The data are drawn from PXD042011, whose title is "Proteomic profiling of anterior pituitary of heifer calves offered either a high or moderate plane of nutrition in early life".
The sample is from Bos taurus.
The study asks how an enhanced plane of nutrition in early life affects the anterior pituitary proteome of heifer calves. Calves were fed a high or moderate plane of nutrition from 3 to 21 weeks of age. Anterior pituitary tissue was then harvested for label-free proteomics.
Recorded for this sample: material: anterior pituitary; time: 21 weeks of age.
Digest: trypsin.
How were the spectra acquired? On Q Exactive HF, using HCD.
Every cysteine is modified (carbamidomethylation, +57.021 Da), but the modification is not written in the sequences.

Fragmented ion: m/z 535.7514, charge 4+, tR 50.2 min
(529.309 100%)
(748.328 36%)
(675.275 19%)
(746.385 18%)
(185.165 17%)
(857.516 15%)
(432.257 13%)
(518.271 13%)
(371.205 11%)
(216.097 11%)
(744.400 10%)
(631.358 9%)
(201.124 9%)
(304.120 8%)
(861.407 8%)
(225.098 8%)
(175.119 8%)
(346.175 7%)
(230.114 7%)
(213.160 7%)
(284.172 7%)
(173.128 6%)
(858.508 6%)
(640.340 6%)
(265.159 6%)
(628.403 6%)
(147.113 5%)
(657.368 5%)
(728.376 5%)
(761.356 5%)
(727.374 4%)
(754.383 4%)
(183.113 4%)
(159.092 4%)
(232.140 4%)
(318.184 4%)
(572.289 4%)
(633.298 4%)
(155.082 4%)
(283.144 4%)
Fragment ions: {"147.11": "y_1 +K", "284.17": "y_2 +H", "371.21": "y_3 +S", "518.27": "y_4 +F", "631.36": "y_5 +L", "746.39": "y_6 +D", "728.38": "y_6-H2O"}
Proposed peptide: GDSKKDDEENYLDLFSHK
Reliability: fairly high, 90%
Runners-up: none in contention
Mods: none | Molecular formula: C92H138N24O35 | Precursor mass error: +0.4 ppm | Bond coverage: 6 of 17 | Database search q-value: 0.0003 | Source protein: KH domain-containing, RNA-binding, signal transduction-associated protein 1 (KHDRBS1, Q29RQ2) | Position in protein: 135-152 | Residues whose order the peaks leave open: G1-L12